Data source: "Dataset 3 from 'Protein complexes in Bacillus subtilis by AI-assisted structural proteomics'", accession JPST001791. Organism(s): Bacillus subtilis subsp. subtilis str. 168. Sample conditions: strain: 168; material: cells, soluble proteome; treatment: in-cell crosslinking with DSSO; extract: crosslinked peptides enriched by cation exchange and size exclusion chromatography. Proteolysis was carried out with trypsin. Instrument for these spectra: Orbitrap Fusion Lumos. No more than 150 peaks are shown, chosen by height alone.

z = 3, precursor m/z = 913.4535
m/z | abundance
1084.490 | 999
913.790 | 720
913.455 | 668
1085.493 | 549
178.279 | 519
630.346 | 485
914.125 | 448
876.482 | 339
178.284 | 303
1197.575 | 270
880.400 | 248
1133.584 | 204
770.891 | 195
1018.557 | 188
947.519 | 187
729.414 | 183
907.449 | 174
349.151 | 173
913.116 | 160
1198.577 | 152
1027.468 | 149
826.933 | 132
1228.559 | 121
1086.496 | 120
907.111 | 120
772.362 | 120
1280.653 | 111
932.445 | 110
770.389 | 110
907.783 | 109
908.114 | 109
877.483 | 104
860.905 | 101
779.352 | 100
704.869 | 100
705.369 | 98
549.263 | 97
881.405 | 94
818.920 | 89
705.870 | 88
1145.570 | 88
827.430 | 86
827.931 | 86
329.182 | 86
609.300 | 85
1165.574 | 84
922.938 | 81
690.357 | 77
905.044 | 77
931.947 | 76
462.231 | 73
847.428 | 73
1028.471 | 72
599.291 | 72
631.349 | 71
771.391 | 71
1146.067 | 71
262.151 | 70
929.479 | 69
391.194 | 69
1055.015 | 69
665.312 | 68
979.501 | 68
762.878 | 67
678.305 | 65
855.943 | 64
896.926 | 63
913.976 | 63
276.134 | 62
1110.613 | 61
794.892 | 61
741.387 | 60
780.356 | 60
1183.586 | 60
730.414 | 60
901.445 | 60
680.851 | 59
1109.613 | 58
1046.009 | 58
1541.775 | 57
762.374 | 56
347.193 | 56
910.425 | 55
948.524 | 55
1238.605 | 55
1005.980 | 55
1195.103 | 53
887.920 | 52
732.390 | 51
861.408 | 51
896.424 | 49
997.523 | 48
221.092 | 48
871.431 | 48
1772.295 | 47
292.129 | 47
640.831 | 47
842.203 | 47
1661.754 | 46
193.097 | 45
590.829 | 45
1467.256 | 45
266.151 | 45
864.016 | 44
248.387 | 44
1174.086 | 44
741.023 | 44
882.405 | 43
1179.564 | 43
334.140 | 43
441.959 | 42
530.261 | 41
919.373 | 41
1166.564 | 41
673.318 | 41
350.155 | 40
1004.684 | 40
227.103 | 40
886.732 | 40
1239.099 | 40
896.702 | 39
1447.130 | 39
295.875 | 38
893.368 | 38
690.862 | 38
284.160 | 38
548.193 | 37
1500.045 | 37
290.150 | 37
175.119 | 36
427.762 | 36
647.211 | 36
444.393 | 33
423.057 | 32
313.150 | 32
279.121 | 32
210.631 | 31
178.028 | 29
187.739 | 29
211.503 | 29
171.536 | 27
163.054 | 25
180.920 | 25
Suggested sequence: EKAPELTLDGEFQFDAAFVPSVAEK (very high, 99%)
Calculated monoisotopic mass: 2737.3487 Da; Precursor error: -3.7 ppm; Explained intensity: 35%; Cleavages seen: 11 of 24; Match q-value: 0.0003; Protein: Phosphate acetyltransferase (pta, P39646); Organism: Bacillus subtilis; Observed mass: 2737.339 Da; Residues the ladder does not order: E1-A3, P4-D9, G10-E11, F12-Q13, P20-V22, A23-K25
What each peak is: {"266.15": "int(VPS-H2O)", "284.16": "int(VPS)", "290.15": "int(AAF)", "329.18": "b3", "334.14": "int(GEF)", "347.19": "y3", "630.35": "y6", "631.35": "y6 M+1", "640.83": "y12^2+", "729.41": "y7", "730.41": "y7 M+1", "860.91": "b15^2+", "861.41": "b15^2+ M+1", "871.43": "y16^2+", "876.48": "y8", "877.48": "y8 M+1", "887.92": "b16-NH3^2+", "896.42": "b16^2+", "896.93": "b16^2+ M+1", "913.46": "prec^3+", "913.79": "prec^3+ M+1", "914.13": "prec^3+ M+2", "922.94": "b17-H2O^2+", "931.95": "b17^2+", "932.45": "b17^2+ M+1", "947.52": "y9", "948.52": "y9 M+1", "979.50": "b9-H2O", "997.52": "b9", "1018.56": "y10", "1046.01": "b19-H2O^2+", "1055.02": "b19^2+", "1133.58": "y11", "1165.57": "b11-H2O", "1183.59": "b11", "1280.65": "y12"}